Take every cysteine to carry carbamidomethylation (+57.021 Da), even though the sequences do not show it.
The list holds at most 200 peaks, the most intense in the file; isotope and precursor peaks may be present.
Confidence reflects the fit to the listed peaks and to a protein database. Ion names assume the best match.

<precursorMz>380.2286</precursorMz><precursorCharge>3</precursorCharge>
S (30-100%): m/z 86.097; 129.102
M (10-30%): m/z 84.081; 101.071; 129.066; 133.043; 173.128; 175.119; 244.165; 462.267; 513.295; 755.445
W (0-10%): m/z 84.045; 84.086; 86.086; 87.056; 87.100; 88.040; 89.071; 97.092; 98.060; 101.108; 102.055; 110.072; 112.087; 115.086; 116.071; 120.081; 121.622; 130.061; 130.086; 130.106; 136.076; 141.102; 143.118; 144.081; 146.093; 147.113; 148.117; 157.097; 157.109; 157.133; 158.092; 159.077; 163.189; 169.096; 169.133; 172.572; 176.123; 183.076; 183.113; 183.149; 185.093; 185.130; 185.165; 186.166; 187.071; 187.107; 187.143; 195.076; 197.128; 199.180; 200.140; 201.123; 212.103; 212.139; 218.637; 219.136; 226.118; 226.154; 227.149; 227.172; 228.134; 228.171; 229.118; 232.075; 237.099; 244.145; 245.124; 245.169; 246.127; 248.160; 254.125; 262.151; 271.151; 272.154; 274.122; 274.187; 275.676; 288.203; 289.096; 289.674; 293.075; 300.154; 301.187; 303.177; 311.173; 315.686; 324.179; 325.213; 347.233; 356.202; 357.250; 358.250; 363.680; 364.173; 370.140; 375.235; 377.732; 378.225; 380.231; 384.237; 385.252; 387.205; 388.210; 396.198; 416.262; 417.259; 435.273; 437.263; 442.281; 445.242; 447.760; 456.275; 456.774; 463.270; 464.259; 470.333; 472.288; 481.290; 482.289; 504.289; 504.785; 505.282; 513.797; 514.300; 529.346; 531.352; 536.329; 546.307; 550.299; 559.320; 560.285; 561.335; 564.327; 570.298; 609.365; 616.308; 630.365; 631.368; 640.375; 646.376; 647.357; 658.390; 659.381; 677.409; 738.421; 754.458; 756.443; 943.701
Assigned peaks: 175.12 y1, 262.15 y2, 375.24 y3, 462.27 y4, 561.34 y5, 658.39 y6, 755.45 y7, 378.23 y7^2, 456.28 y8^2, 513.30 y9^2, 228.13 b2, 384.24 b3, 481.29 b4, 289.67 b5^2, 677.41 b6, 157.11 y1-18, 158.09 y1-17, 245.12 y2-17, 445.24 y4-17, 640.38 y6-18, 738.42 y7-17, 447.76 y8-17^2, 504.29 y9-18^2, 504.79 y9-17^2, 464.26 b4-17, 200.14 a2, 380.23 prec^3, 86.10 immonium L/I, 87.06 immonium N, 112.09 immonium R-17, 87.10 immonium L/I M+1, 176.12 y1 M+1, 456.77 y8^2 M+1, 463.27 y4 M+1, 513.80 y9^2 M+1, 514.30 y9^2 M+2, 756.44 y7 M+1
Matches:
#1 INRPPVSLSR (0.99)
Mods: none | Formula: C49H87N17O14 | Theoretical neutral mass: 1137.6618 Da | Error: +1.9 ppm | Intensity explained: 40% | Bond coverage: 9 of 9 | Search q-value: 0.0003 | Measured neutral mass: 1137.664 Da
Probably co-isolated: GACLLPK [z=2] - 129.07 b2, 147.11 y1, 244.17 y2, 289.10 b3, 357.25 y3, 470.33 y4, 630.37 y5

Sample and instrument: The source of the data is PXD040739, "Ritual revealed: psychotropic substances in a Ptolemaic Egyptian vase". For digestion, trypsin was used. The instrument in this experiment was Q Exactive Plus; ions were fragmented by HCD.